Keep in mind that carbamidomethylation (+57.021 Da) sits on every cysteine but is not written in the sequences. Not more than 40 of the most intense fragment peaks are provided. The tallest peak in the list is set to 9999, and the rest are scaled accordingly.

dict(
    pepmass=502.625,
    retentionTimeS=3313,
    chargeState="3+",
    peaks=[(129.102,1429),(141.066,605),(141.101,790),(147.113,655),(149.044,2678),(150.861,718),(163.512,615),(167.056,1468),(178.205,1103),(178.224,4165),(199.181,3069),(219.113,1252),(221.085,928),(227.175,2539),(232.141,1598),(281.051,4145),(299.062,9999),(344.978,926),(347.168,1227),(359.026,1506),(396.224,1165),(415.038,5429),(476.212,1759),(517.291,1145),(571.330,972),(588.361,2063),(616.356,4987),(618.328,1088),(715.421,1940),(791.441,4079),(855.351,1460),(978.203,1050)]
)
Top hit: RFVNVVPTFGK(gg)K
Confidence in the match: probable, 90%
Competing matches: none close
Elemental formula: C70H112N20O17; Monoisotopic mass: 1504.8514 Da; Matched intensity: 25%; From protein: Ubiquitin-like FUBI-ribosomal protein eS30 fusion protein (FAU, P62861); Position in protein: 115-126; Taxon: Homo sapiens; Measured neutral mass: 1504.853 Da; Order not fixed by the main ion series: R1-N4, P7-K11
Assigned peaks:
y1-H2O: 129.102
y1: 147.113
y6++: 396.224
b4: 517.291
a5: 588.361
b5: 616.356
b6: 715.421
y6: 791.441

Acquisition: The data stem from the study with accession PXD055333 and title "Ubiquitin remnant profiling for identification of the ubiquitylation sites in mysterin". Sample origin: Homo sapiens. Recorded for this sample: strain: HEK293T; material: cells; extract: K-ε-GG ubiquitin remnant peptide enrichment. Cleavage enzyme: trypsin. MS instrument: Orbitrap Fusion Lumos | fragmentation: HCD.